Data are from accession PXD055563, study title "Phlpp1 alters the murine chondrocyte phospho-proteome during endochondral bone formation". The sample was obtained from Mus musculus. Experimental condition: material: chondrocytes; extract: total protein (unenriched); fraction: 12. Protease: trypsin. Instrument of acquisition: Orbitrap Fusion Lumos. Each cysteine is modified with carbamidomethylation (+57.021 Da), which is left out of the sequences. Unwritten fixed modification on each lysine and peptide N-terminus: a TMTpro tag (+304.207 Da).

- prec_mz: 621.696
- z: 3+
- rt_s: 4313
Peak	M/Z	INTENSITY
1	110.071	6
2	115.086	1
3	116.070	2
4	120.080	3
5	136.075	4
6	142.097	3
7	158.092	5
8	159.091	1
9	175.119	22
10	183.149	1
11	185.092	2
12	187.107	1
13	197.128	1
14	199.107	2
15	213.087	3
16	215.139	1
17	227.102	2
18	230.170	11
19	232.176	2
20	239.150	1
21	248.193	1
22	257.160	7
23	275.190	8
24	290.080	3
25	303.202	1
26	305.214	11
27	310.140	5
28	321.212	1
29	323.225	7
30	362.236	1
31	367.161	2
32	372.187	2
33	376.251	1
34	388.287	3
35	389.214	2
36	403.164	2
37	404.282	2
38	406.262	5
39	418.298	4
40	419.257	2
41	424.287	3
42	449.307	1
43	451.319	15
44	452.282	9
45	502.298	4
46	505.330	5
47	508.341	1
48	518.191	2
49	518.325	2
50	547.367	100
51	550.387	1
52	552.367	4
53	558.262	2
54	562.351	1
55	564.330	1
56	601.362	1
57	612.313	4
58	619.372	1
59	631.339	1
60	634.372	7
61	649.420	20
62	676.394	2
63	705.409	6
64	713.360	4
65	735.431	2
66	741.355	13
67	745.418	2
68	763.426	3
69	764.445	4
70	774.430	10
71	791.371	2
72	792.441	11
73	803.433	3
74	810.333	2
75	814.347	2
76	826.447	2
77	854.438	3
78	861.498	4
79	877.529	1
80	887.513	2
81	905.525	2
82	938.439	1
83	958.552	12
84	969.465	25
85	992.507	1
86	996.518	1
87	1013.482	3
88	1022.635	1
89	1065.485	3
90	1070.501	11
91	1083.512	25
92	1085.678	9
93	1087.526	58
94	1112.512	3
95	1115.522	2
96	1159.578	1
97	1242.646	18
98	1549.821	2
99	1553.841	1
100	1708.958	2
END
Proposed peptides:
#1 TVEASLPPDPTK: 0.99
Mods: only the fixed ones
Theoretical neutral mass: 1862.0646 Da
Intensity explained: 20%
Backbone bonds with an ion: 11 of 11
Species: Mus musculus
Assigned peaks: y1 (451.319), y2 (552.367), y3 (649.420), y4 (764.445), y5 (861.498), y6 (958.552), b1 (406.262), b2 (505.330), b3 (634.372), b4 (705.409), b5 (792.441), b6 (905.525), b5-H2O (774.430), b6-H2O (887.513), a6 (877.529), cleaved tag (305.214)